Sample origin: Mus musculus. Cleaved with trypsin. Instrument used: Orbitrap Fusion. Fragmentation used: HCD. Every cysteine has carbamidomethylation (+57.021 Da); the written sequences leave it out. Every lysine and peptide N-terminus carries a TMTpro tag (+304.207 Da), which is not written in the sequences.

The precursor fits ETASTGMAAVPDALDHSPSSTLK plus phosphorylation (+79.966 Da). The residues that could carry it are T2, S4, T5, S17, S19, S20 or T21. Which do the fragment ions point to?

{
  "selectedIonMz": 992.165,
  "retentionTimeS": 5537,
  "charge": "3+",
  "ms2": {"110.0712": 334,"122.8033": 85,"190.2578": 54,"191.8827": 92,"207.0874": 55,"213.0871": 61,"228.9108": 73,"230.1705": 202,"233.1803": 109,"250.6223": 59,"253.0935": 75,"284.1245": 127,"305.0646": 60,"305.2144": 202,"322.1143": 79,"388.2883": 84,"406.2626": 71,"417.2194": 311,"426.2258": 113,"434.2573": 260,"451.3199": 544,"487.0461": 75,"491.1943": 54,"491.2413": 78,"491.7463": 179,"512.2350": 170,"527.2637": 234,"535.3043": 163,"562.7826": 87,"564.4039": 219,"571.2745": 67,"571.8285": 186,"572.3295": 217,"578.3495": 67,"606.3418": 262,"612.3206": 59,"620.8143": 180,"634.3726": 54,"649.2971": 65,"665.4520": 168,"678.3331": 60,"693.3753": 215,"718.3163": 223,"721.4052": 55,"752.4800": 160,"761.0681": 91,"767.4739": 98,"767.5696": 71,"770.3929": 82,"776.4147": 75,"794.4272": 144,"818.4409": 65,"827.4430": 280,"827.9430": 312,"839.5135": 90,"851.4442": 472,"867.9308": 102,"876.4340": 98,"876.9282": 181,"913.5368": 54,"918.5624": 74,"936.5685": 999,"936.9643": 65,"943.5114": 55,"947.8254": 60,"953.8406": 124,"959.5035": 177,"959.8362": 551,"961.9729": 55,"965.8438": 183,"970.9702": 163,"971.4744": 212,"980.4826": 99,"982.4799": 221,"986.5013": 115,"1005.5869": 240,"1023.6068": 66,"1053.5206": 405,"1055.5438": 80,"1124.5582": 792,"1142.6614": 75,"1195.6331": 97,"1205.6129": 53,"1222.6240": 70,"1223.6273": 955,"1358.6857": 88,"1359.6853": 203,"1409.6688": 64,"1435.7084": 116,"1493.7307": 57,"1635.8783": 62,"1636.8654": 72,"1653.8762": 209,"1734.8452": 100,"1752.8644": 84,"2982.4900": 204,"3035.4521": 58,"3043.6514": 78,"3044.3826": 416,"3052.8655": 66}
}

Evidence: y5 at 839.5135 and y6 at 936.5685. Fits S17. Does not fit S19. Evidence: y4 at 752.4800, y5 at 839.5135 and y6 at 936.5685. Fits S17. Does not fit S20. For y3 at 665.4520, y4 at 752.4800 and y6 at 936.5685, S17 gives a match and placement on T21 gives none. The site of modification is S17; the peptide is ETASTGMAAVPDALDHS[+79.9663]PSSTLK.

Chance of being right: 99%
Identified fragments: [(110.0712, "H immonium"), (213.0871, "int. PD"), (253.0935, "int. DH"), (284.1245, "int. PDA"), (305.0646, "int. HS[+79.9663]"), (305.2144, "whole tag"), (406.2626, "a1"), (434.2573, "b1"), (451.3199, "y1"), (512.2350, "int. PDALD"), (535.3043, "b2"), (564.4039, "y2"), (571.8285, "y8-H3PO4²⁺"), (572.3295, "y8-H3PO4²⁺ isotope"), (578.3495, "a3"), (606.3418, "b3"), (620.8143, "y8²⁺"), (649.2971, "int. PDALDH"), (665.4520, "y3"), (678.3331, "y9²⁺"), (693.3753, "b4"), (721.4052, "y11-H3PO4²⁺"), (752.4800, "y4"), (770.3929, "y11²⁺"), (776.4147, "b5-H2O"), (794.4272, "b5"), (827.4430, "y13-H3PO4²⁺"), (827.9430, "y13-H3PO4²⁺ isotope"), (839.5135, "y5"), (851.4442, "b6"), (876.4340, "y13²⁺"), (876.9282, "y13²⁺ isotope"), (918.5624, "y6-H2O"), (936.5685, "y6"), (959.5035, "parent-H3PO4³⁺"), (959.8362, "parent-H3PO4³⁺ isotope"), (970.9702, "b17-H3PO4²⁺"), (971.4744, "b17-H3PO4²⁺ isotope"), (982.4799, "b7"), (1005.5869, "y7-H3PO4"), (1053.5206, "b8"), (1124.5582, "b9"), (1195.6331, "a10"), (1205.6129, "b10-H2O"), (1222.6240, "y8-H2O"), (1223.6273, "b10"), (1435.7084, "b12"), (1653.8762, "y13-H3PO4"), (1734.8452, "b15")]